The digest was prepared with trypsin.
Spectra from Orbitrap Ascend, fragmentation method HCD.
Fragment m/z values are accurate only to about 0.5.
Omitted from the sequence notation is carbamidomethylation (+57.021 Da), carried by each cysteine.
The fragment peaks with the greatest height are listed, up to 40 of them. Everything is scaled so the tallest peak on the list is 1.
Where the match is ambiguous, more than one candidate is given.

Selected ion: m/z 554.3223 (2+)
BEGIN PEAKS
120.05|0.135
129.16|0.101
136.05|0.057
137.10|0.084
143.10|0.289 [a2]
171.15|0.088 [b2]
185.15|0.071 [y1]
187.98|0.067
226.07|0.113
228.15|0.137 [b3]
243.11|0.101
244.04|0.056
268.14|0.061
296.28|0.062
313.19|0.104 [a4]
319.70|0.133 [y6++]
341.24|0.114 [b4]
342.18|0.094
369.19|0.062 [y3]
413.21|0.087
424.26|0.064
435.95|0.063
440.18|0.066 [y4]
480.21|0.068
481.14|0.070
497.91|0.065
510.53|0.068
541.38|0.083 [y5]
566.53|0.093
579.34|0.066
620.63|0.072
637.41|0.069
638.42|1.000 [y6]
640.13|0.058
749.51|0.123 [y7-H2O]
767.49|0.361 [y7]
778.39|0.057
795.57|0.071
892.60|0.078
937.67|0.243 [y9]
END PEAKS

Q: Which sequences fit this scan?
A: GLGLEPTALAR[Label:13C(6)15N(4)] (prob. 0.99)

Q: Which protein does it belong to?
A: Immunity-related GTPase family Q protein (IRGQ, Q8WZA9), residues 519 to 529.

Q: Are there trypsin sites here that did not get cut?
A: No, none.